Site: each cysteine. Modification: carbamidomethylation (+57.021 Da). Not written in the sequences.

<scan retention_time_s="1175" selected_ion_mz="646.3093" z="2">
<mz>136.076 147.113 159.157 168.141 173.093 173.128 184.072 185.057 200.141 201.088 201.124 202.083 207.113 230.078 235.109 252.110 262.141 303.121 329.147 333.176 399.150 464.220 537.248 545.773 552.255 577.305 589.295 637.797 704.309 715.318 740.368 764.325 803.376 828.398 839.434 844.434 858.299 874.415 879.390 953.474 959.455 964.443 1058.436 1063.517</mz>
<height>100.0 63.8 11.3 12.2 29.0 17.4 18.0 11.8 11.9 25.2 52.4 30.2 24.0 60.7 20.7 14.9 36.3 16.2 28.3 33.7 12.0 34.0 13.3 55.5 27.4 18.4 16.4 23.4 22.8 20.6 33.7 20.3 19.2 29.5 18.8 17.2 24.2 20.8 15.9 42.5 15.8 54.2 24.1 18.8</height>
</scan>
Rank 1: NSHNVYIMADK
Probability correct: 0.99
Intensity explained: 53%
Measured neutral mass: 1290.604 Da
Termini: one end was not made by the enzyme
Order not shown by the fragments: none
Interpreted peaks: 136.076 imm Y, 147.113 y1, 184.072 b2-H2O, 185.057 b2-NH3, 202.083 b2, 252.110 HN internal, 262.141 y2, 333.176 y3, 464.220 y4, 545.773 y9++, 552.255 b5, 577.305 y5, 589.295 y10++, 637.797 p-NH3++, 715.318 b6, 740.368 y6, 828.398 b7, 839.434 y7, 953.474 y8, 959.455 b8

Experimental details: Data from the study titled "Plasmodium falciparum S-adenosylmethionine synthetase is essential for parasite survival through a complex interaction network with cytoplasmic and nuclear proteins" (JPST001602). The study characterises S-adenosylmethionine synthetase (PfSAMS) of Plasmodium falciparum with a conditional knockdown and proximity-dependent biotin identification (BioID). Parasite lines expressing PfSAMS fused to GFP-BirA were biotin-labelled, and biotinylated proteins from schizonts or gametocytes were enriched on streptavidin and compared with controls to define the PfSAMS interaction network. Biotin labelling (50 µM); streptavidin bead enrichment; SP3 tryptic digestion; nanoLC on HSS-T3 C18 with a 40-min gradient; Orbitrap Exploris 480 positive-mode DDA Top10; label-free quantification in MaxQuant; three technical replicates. Sample details: organism: Plasmodium falciparum; strain: NF54; extract: streptavidin pull-down of biotinylated proteins; method: nanoLC-MS/MS Orbitrap Exploris 480 DDA positive mode. For digestion, trypsin was used. Ion dissociation was performed by HCD.